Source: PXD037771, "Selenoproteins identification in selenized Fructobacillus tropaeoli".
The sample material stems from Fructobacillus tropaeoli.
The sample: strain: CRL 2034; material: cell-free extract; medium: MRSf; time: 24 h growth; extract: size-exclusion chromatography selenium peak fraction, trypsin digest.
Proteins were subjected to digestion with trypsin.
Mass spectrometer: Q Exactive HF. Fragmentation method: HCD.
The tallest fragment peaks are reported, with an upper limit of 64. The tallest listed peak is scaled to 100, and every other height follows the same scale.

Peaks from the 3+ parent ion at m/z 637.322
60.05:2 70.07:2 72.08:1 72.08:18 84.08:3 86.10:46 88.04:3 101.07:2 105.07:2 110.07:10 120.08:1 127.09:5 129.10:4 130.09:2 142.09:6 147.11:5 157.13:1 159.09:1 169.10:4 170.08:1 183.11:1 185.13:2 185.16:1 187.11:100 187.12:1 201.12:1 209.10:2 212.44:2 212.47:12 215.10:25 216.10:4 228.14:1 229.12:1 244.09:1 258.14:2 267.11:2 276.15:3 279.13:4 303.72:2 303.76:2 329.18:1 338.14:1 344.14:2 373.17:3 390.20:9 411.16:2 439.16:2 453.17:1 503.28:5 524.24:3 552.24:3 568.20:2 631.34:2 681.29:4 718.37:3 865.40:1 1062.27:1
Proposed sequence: DVLDDAHELALSQINEK
Confidence in the match: probable
Alternatives: none
Mods: none
Calculated mass: 1908.9429 Da
Explained intensity: 81%
Cleavages seen: 7 of 16
Species: Fructobacillus tropaeoli
Precursor neutral mass: 1908.944 Da
Peak labels: a(2) = 187.11, Imm-L/I = 86.10, b(2) = 215.10, Imm-V = 72.08, Imm-H = 110.07, y(3) = 390.20, y(1) = 147.11, y(4) = 503.28, internal SQ = 216.10, y(1)-H2O = 129.10, y(3)-NH3 = 373.17, y(6) = 718.37, Imm-K-NH3 = 84.08, y(2) = 276.15, a(1) = 88.04, Imm-Q = 101.07, y(1)-NH3 = 130.09, internal DDAH = 439.16, internal HE = 267.11, y(2)-H2O = 258.14, Imm-S = 60.05, internal AH = 209.10, internal LA = 185.13, y(5) = 631.34, internal LDD = 344.14, internal LD = 229.12, internal DAHE = 453.17, internal NE = 244.09, internal LSQ = 329.18, internal LA-CO = 157.13, internal LS-H2O = 183.11, internal IN = 228.14, internal LS = 201.12